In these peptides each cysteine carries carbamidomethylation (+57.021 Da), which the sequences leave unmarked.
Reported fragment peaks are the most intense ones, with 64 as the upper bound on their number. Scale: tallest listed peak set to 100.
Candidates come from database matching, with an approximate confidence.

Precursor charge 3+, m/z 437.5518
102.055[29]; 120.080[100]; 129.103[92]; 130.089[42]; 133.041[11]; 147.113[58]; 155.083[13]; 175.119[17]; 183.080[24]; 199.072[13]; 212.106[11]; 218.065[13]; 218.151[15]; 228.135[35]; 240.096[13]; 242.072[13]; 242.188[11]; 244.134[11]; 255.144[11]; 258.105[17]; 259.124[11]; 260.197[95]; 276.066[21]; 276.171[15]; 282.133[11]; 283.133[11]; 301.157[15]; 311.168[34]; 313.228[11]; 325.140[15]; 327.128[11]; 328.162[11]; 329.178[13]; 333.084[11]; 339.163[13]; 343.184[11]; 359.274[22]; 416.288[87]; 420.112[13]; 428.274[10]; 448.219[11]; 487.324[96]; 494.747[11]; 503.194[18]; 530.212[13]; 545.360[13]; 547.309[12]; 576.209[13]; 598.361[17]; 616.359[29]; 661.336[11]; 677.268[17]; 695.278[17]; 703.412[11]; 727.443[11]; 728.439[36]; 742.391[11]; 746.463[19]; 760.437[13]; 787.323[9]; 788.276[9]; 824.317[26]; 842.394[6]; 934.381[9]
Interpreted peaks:
| m/z | ion |
|---|---|
| 147.113 | y1 |
| 260.197 | y2 |
| 416.288 | y4 |
| 487.324 | y5 |
| 616.359 | y6 |
| 703.412 | y7 |
| 276.171 | b2 |
| 695.278 | b6 |
| 824.317 | b7 |
| 129.103 | y1-H2O |
| 130.089 | y1-NH3 |
| 242.188 | y2-H2O |
| 598.361 | y6-H2O |
| 677.268 | b6-H2O |
| 934.381 | b9-H2O |
| 228.135 | int AGV |
| 276.066 | int DC |
| 333.084 | int DCG |
| 102.055 | imm. E |
| 120.080 | imm. F |
Proposed sequence: FKDCGSEAGVIK
ID confidence: secure, 99%
Other possibilities: none found
Modifications: only the fixed ones; Error: -0.1 ppm; Cleavages seen: 7 of 11; Order taken from the database: F1-K2, D3-G5, G9-V10

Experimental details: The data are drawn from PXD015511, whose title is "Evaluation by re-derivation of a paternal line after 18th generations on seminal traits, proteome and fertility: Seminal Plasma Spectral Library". The sample was sourced from Oryctolagus cuniculus. Sample details: strain: paternal line R; material: seminal plasma; extract: 1D SDS-PAGE gel slices, in-gel trypsin digest. Proteins were digested with trypsin. The data come from TripleTOF 5600.